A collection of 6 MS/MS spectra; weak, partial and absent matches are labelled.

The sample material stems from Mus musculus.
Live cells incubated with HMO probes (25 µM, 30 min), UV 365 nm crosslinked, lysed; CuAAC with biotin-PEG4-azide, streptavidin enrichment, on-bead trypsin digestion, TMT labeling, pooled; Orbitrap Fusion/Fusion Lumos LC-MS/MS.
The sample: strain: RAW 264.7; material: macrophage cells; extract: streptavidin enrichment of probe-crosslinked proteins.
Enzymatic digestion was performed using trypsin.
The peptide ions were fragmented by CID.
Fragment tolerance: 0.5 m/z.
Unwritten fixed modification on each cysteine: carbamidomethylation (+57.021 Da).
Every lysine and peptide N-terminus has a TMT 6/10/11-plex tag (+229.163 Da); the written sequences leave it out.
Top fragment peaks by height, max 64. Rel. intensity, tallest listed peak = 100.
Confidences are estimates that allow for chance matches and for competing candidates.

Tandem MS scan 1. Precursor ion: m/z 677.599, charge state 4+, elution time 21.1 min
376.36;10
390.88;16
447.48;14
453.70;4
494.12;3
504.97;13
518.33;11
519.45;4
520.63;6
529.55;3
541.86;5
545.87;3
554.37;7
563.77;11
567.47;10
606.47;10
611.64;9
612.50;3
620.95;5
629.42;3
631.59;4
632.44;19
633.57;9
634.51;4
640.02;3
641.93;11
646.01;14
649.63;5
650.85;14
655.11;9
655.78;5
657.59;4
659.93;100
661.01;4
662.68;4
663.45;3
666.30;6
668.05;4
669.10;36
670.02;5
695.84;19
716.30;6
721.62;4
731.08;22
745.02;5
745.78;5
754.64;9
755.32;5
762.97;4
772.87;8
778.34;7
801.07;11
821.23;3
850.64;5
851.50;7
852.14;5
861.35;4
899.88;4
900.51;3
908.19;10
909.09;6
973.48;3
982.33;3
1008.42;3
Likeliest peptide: LGEHNIDVLEGNEQFINAAK plus a calcium ion in place of two protons (+37.947 Da), site not determined
Posterior probability: 90%
Runners-up: n/a
Peak assignments:
mz,ion
376.36,y(1)
390.88,b(5)++
447.48,y(2) or b(6)++
504.97,b(7)++
518.33,y(3)
519.45,y(3) iso1
632.44,y(4)
633.57,y(4) iso1
801.07,y(12)++
850.64,y(13)++
908.19,y(14)++

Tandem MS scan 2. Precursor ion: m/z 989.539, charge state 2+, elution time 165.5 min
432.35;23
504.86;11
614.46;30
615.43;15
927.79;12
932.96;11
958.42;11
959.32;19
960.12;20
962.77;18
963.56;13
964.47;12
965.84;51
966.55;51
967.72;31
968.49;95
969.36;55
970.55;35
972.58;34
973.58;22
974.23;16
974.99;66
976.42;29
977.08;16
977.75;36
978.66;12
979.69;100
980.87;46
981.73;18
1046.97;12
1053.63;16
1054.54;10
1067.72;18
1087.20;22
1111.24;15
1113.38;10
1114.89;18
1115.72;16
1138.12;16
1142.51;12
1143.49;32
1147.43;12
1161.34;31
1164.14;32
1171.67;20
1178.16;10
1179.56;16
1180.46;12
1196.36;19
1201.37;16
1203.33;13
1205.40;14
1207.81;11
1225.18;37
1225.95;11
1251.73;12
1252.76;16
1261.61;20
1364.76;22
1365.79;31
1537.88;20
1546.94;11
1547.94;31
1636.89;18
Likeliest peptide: unknown

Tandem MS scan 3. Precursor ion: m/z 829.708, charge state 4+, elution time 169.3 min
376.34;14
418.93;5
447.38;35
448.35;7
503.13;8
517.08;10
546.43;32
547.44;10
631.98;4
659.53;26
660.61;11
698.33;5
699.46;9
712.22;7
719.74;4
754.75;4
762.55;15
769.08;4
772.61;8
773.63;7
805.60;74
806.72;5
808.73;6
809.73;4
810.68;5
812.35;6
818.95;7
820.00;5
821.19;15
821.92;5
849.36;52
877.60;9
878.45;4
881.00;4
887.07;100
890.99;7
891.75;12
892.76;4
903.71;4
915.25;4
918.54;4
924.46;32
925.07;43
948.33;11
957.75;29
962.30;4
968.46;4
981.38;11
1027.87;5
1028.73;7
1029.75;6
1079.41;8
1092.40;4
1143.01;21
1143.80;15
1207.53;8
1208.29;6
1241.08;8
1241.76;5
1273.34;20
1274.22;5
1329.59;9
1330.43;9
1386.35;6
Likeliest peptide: LQVEHPVTECITGLDLVQEMILVAK with a sodium ion in place of a proton (+21.982 Da); the site is not settled
Posterior probability: 90%
Runners-up: n/a
Peak assignments:
mz,ion
376.34,y(1)
418.93,b(5)++
447.38,y(2)
448.35,y(2) iso1
517.08,b(7)++ or y(7)++
546.43,y(3)
547.44,y(3) iso1
631.98,b(9)++
659.53,y(4)
660.61,y(4) iso1
699.46,b(4)
772.61,y(5)
818.95,b(12)++
890.99,y(14)++
903.71,y(6)
1143.01,y(18)++ or b(18)++
1207.53,b(19)++
1241.76,y(9)-H2O
1329.59,b(21)++

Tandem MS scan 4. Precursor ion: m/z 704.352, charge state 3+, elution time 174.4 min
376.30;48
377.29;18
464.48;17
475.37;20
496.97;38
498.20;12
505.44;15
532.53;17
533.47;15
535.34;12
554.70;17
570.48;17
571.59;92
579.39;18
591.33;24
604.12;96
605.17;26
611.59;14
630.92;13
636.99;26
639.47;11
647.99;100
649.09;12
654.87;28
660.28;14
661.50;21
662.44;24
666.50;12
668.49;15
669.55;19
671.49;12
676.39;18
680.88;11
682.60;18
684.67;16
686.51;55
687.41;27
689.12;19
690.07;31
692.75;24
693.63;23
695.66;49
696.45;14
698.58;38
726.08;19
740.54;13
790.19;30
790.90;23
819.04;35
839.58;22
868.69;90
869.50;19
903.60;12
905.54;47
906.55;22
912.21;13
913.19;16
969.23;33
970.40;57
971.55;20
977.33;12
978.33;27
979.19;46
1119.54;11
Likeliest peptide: FGVEQDVDMVFASFIR and a sodium ion in place of a proton (+21.982 Da), position not fixed by the fragments
Posterior probability: 90%
Runners-up: n/a
Peak assignments:
mz,ion
505.44,a(3) or y(4)-NH3
554.70,y(9)++
571.59,b(8)++
604.12,y(10)++
636.99,b(9)++
661.50,y(11)++
662.44,b(4)
686.51,b(10)++
698.58,parent-H2O+++
740.54,y(6)
790.19,y(13)++
839.58,y(7) or y(14)++
905.54,b(6)
906.55,b(6) iso1
969.23,b(15)++
970.40,y(8)
971.55,y(8) iso1

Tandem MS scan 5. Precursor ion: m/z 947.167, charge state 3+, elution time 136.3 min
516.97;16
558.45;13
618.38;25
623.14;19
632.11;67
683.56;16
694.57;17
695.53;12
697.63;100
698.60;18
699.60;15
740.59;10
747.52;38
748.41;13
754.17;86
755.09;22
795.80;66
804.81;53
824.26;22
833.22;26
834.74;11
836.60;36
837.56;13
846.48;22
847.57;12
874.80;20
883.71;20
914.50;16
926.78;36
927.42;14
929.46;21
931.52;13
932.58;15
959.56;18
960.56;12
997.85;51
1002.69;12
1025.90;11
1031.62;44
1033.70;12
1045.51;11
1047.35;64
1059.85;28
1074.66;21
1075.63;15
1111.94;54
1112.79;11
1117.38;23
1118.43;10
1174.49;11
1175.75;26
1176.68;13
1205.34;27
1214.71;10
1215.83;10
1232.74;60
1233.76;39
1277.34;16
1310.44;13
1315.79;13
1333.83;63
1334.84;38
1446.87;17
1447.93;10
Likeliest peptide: LQVEHPVTEMITGTDLVEW[+15.9949]QLR
Posterior probability: 70%
Runners-up: anything else (confidence 30%)
Peak assignments:
mz,ion
516.97,b(7)++
618.38,y(4)
632.11,b(9)++
697.63,b(10)++
747.52,y(5)
748.41,y(5) iso1
754.17,b(11)++
804.81,b(12)++
824.26,b(13)-H2O++
833.22,b(13)++ or y(21)+++
836.60,b(5)
837.56,b(5) iso1
846.48,y(6)
847.57,y(6) iso1
874.80,b(14)-H2O++
883.71,b(14)++
959.56,y(7)
960.56,y(7) iso1
997.85,b(16)++
1002.69,y(17)++
1047.35,b(17)++
1074.66,y(8)
1075.63,y(8) iso1
1111.94,b(18)++
1175.75,y(9)
1176.68,y(9) iso1
1214.71,y(10)-H2O
1232.74,y(10)
1233.76,y(10) iso1
1315.79,y(11)-H2O
1446.87,y(12)
1447.93,y(12) iso1

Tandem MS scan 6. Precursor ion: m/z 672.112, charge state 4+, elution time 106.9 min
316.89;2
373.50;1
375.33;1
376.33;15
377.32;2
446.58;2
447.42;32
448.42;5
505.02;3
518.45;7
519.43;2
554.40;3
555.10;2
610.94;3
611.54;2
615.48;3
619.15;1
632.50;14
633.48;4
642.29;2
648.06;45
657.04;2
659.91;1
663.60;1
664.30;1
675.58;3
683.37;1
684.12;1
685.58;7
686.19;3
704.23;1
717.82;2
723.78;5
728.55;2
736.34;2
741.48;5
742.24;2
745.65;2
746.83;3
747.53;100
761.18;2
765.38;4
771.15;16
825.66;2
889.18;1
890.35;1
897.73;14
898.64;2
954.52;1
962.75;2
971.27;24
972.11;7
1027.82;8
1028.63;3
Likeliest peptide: unassigned